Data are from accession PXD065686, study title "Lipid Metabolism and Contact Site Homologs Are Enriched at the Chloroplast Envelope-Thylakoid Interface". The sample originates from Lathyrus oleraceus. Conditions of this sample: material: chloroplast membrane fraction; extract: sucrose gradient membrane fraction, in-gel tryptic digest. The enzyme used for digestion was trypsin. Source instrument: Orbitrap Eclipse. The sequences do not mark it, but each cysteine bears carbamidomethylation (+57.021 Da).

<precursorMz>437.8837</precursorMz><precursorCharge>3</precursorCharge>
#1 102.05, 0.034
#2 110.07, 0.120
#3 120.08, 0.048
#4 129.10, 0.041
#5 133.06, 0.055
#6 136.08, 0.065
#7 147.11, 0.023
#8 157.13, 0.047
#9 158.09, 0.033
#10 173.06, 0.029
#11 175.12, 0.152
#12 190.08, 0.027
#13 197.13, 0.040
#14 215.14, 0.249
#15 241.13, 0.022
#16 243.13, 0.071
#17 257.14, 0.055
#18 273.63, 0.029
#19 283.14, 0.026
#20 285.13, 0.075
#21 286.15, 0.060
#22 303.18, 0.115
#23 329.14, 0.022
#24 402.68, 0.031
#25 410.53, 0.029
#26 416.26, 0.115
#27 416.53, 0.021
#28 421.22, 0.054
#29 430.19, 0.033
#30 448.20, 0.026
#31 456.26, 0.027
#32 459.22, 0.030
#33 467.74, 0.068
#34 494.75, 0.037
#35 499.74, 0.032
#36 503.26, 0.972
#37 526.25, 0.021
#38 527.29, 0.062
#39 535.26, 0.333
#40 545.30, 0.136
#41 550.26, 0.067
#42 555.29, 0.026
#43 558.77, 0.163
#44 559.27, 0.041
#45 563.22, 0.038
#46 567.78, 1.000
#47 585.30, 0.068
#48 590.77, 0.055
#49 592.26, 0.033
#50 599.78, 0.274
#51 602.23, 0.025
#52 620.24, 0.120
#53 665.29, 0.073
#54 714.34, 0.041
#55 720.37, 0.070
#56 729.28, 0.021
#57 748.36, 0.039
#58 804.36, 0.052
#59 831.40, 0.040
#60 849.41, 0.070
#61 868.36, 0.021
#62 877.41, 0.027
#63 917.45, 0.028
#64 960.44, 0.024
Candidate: LEALRDEYM(ox)R
Probability: 99%
Other candidates: none found
Monoisotopic mass: 1310.6289 Da | Precursor error: +0.3 ppm | Share of listed intensity explained: 62% | Cleavages seen: 5 of 9 | Source protein: Inactive ATP-dependent zinc metalloprotease FTSHI 4 (KIW84_051984, A0A9D4WMH4) | Position in protein: 691-700 | Order taken from the database: L4-R5, D6-M9
Fragment assignments: 102.05 immonium E, 136.08 immonium Y, 158.09 y_1-NH3, 175.12 y_1, 215.14 a_2, 243.13 b_2, 421.22 y_3-CH4SO, 456.26 int(ALRD), 467.74 y_7-CH4SO^2, 499.74 y_7^2, 503.26 y_8-CH4SO^2, 526.25 y_8-H2O^2, 535.26 y_8^2, 550.26 y_4-CH4SO, 567.78 y_9-CH4SO^2, 590.77 y_9-H2O^2, 599.78 y_9^2, 665.29 y_5-CH4SO, 729.28 y_5, 868.36 y_6-NH3
Likely interfering peptide: HFYDGM(ox)EIQR (3+), giving 285.13 b_2, 303.18 y_2, 416.26 y_3, 448.20 b_3, 545.30 y_4, 563.22 b_4, 620.24 b_5